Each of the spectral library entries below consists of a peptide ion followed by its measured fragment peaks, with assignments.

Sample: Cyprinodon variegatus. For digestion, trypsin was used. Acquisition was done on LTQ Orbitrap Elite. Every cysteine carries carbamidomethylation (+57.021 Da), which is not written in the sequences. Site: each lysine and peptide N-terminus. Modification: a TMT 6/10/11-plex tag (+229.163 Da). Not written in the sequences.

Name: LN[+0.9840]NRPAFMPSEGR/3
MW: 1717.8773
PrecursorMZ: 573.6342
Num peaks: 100
102.06 31 Imm-E
104.05 52 Imm-M
110.07 52
115.09 48
116.07 31
120.08 130 Imm-F
136.08 32
141.10 49
157.10 36
169.10 81
173.09 42
173.15 28
175.12 175 y1
185.09 39
186.15 54
188.16 32
212.10 29
215.11 51 y2-NH3
223.17 84
230.08 26
230.17 597 tag ion
232.14 216 y2
237.10 24
248.18 46
251.25 828
253.24 706
254.12 75
255.25 999
255.26 548
257.26 399
257.27 331
261.27 247
271.15 25
273.14 22 y5^2+
296.12 41 PSE-H2O internal
314.14 22 PSE internal
315.18 113
315.26 151 a1
316.17 78 PAF internal
319.28 29
343.21 26
343.25 230 b1
345.20 54
376.28 155
386.30 25
416.27 22
429.09 117
434.76 21
447.31 31
448.21 38 y4
456.34 32
458.28 266 b2
473.33 24
518.35 95
528.24 105 y5-NH3
544.33 27 a3
545.27 288 y5
586.31 25
589.35 87
628.39 112
659.28 27 y6-NH3
676.31 120 y6
679.86 21 b10^2+
683.40 36
688.82 25 y12^2+
690.40 78
699.42 31
700.43 91 a4
711.40 153 b4-NH3
728.42 68 b4
745.37 26
803.48 87
808.45 46 b5-NH3
823.38 111 y7
879.49 85 b6-NH3
894.42 87 y8
896.51 44 b6
916.56 54
974.44 24 y9-NH3
988.60 62
990.61 285
991.47 384 y9
992.60 29
1015.59 97 a7
1026.55 30 b7-NH3
1041.59 53
1043.58 98 b7
1145.73 652
1146.62 109 a8
1174.63 105 b8
1244.58 45 y11-NH3
1261.61 320 y11
1330.71 67
1343.87 25
1459.75 87
1545.74 33
1560.76 65
1563.77 280
1718.88 203 precursor
1733.28 28
Reliability: 0.99